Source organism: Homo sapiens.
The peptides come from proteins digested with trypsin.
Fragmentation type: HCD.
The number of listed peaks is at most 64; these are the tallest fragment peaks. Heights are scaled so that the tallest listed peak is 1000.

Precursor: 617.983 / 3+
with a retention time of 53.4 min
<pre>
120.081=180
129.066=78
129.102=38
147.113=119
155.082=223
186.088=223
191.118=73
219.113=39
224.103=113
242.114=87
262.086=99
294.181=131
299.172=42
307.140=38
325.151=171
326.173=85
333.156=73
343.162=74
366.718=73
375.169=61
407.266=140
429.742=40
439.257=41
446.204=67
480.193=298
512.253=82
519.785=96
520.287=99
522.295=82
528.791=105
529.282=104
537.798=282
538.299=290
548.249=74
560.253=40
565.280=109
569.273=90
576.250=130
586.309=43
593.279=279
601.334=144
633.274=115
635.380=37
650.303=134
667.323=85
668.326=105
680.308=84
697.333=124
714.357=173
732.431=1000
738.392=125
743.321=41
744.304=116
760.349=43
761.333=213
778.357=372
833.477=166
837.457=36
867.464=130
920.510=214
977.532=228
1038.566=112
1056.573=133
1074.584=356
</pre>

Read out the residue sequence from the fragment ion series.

The 3+ precursor ion, m/z 617.983, has neutral mass 1850.927 Da.

The y series goes from the C-terminus, and its starting value is water plus a proton (19.018):
y1 147.113: +128.095 = K
y2 294.181: +147.068 = F
y3 407.266: +113.085 = L/I
y4 522.295: +115.029 = D
y5 635.380: +113.085 = L/I
y6 732.431: +97.051 = P
y7 833.477: +101.046 = T
y8 920.510: +87.033 = S
y9 977.532: +57.022 = G
y10 1074.584: +97.052 = P
Delta (MH+ - last y): 777.35 = a gap of unknown composition

b ions read from the N-terminal end; the starting point is a proton (1.007):
b2 219.113: +218.106 = a gap that could be A + F
b3 333.156: +114.043 = N
b4 480.193: +147.037 = M(+15.99)
b5 593.279: +113.086 = L/I
b6 650.303: +57.024 = G
b7 778.357: +128.054 = Q

From these steps alone: <gap 218.106>NM(+15.99)LGQPGSTPLDLFK. Any L could be I.

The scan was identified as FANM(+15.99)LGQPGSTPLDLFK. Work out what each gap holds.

FA weighs 218.106, for the gap of 218.106.
Total: 1850.924 Da calculated, 1850.927 Da from the precursor.

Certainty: firm
Peak identities:
- 120.08: imm. F
- 129.10: y1-H2O
- 147.11: y1
- 155.08: internal-PG
- 186.09: internal-AN
- 191.12: a2
- 219.11: b2
- 224.10: internal-PGS-H2O
- 242.11: internal-PGS
- 262.09: internal-NM(+15.99)
- 294.18: y2
- 299.17: internal-LGQ
- 326.17: internal-PLD
- 333.16: b3
- 343.16: internal-PGST
- 366.72: y6++
- 375.17: internal-NM(+15.99)L
- 407.27: y3
- 439.26: internal-PLDL
- 480.19: b4
- 522.30: y4
- 528.79: y10-H2O++
- 529.28: y10-NH3++
- 537.80: y10++
- 538.30: y10++ M+1
- 565.28: a5
- 576.25: b5-NH3
- 593.28: b5
- 633.27: b6-NH3
- 635.38: y5
- 650.30: b6
- 714.36: b7-CH4SO
- 732.43: y6
- 760.35: b7-H2O
- 761.33: b7-NH3
- 778.36: b7
- 833.48: y7
- 920.51: y8
- 977.53: y9
- 1056.57: y10-H2O
- 1074.58: y10